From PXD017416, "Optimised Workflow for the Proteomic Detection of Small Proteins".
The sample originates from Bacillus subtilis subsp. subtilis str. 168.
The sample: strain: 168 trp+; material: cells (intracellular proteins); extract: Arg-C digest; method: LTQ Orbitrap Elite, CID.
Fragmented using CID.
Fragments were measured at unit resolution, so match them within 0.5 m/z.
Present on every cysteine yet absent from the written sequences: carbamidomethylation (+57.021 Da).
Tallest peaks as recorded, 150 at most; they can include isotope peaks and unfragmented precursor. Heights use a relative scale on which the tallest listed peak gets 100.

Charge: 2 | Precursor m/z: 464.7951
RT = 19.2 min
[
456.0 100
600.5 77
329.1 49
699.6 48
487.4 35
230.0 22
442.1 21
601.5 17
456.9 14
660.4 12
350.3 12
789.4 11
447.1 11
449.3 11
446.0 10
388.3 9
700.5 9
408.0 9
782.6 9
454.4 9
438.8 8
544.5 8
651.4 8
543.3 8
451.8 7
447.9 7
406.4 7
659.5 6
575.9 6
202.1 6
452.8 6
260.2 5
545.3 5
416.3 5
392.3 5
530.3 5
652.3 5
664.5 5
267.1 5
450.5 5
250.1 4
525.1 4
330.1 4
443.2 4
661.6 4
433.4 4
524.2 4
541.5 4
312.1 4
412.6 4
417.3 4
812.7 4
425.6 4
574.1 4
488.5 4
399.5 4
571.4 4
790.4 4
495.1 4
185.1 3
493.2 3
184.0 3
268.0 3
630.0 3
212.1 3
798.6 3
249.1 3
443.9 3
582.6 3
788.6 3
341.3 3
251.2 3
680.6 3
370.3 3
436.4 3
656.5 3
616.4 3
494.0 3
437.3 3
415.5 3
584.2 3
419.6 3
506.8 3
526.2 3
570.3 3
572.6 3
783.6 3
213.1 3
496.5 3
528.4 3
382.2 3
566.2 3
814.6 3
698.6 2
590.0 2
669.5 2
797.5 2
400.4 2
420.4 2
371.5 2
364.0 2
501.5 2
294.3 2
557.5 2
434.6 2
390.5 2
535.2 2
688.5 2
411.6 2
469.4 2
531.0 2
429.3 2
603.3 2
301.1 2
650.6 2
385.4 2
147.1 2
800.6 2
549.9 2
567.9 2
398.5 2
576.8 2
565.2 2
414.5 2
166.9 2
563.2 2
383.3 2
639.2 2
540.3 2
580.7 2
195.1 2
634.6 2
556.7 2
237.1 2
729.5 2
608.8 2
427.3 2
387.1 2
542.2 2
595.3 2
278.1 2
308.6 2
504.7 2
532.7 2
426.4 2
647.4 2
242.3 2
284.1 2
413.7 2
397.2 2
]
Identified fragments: 147.1 -> y1, 260.2 -> y2, 388.3 -> y3, 487.4 -> y4, 600.5 -> y5, 699.6 -> y6, 350.3 -> y6(2+), 408.0 -> y7(2+), 230.0 -> b2, 329.1 -> b3, 442.1 -> b4, 782.6 -> b7, 312.1 -> b3-NH3, 202.1 -> a2, 456.0 -> precursor-H2O(2+), 443.2 -> b4+i, 488.5 -> y4+i, 601.5 -> y5+i, 700.5 -> y6+i, 783.6 -> b7+i
Sequences that fit: {"NDVIVKIK": 0.99}
Chemical formula: C42H77N11O12 | Calculated mass: 927.5753 Da | Cleavages seen: 7 of 7 | Taxon: Bacillus subtilis